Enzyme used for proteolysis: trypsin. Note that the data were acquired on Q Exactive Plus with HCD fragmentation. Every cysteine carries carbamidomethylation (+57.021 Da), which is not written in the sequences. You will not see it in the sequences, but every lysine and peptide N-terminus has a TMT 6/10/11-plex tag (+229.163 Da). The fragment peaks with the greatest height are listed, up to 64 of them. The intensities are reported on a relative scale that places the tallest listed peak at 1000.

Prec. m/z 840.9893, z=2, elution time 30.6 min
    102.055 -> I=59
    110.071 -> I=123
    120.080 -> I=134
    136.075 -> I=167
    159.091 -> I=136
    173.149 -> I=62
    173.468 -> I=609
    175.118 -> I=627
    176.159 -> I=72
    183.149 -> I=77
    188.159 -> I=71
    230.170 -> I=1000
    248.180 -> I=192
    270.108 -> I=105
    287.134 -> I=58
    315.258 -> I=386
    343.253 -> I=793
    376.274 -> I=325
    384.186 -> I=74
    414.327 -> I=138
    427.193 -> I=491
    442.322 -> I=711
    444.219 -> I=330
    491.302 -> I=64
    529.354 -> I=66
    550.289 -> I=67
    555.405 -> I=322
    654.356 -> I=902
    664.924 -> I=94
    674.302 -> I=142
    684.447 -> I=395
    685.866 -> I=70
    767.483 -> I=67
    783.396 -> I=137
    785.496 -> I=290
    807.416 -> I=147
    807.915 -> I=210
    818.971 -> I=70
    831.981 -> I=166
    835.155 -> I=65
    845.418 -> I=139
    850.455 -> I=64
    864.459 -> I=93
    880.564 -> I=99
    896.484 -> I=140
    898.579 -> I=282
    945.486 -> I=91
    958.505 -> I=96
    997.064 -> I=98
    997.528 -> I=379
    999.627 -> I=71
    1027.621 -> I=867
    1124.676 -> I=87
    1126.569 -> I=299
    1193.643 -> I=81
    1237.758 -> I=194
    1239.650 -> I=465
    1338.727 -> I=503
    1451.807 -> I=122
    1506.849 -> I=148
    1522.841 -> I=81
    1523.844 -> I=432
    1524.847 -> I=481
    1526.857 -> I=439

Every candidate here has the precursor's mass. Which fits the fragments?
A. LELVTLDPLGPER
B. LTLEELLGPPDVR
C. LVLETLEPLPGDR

LVLETLEPLPGDR, listed as C.

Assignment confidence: 0.99
Peak assignments: 175.12: y1, 444.22: y4, 654.36: y6, 783.40: y7, 896.48: y8, 997.53: y9, 1126.57: y10, 1239.65: y11, 1338.73: y12, 343.25: b1, 442.32: b2, 555.41: b3, 684.45: b4, 785.50: b5, 898.58: b6, 1027.62: b7, 1124.68: b8, 1237.76: b9, 1506.85: b12, 427.19: y4-17, 767.48: b5-18, 880.56: b6-18, 315.26: a1, 414.33: a2, 999.63: a7, 831.98: prec-18(2+), 270.11: internal-PGD, 102.06: E immonium, 230.17: intact tag